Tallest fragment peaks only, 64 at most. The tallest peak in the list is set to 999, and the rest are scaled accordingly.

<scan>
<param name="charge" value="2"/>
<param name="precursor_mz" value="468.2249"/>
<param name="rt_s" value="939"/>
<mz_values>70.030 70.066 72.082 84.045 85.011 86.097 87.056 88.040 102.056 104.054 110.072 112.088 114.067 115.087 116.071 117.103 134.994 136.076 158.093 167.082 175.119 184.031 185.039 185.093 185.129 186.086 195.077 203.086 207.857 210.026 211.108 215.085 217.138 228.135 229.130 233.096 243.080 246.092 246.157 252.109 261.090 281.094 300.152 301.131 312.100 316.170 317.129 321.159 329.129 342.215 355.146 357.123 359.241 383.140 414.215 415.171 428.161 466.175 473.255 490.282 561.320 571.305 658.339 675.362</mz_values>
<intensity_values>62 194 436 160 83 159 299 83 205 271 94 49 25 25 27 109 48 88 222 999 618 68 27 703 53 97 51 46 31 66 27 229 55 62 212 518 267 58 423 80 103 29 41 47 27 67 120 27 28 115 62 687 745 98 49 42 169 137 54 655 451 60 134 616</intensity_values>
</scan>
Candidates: {"EMNAMLAR": "99%"}
Modifications: none | Calculated mass: 934.4365 Da | Precursor mass error: -1.3 ppm | Backbone bonds with an ion: 6 of 7 | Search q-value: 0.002 | Source protein: Vasodilator-stimulated phosphoprotein (VASP, P50552) | Location: 266-273 | Peptide ends: one end was not made by the enzyme | Residues whose order the peaks leave open: E1-M2
Peak identities:
| m/z | ion |
|---|---|
| 84.045 | Imm-E-H2O |
| 86.097 | Imm-L/I |
| 87.056 | Imm-N |
| 102.056 | a1 |
| 104.054 | Imm-M |
| 112.088 | Imm-R-NH3 |
| 158.093 | y1-NH3 |
| 175.119 | y1 |
| 185.129 | int. LA |
| 186.086 | int. NA |
| 203.086 | int. AM |
| 229.130 | y2-NH3 |
| 233.096 | a2 |
| 243.080 | b2-H2O |
| 246.092 | int. MN |
| 246.157 | y2 |
| 261.090 | b2 |
| 316.170 | int. AML |
| 317.129 | int. MNA |
| 342.215 | y3-NH3 |
| 357.123 | b3-H2O |
| 359.241 | y3 |
| 428.161 | b4-H2O |
| 473.255 | y4-NH3 |
| 490.282 | y4 |
| 561.320 | y5 |
| 658.339 | y6-NH3 |
| 675.362 | y6 |

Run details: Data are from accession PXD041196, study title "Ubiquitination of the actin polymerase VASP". Biological source: Homo sapiens. Myc-VASP immunoprecipitated from HEK293 cells, SDS-PAGE band excised, reduced, alkylated, in-gel digested with ArgC or trypsin, C18 desalted; Easy nLC 1200 with PepMap C18, 45 min gradient, Q Exactive HF DDA top15 HCD. Sample details: strain: HEK293; material: immunoprecipitated Myc-VASP gel band; genotype: overexpression of Myc-tagged human VASP; treatment: MG-132; dose: 10 µM; time: 1 h; extract: Myc immunoprecipitation. Protease for the digest: trypsin. Instrument and fragmentation method: Q Exactive HF, HCD.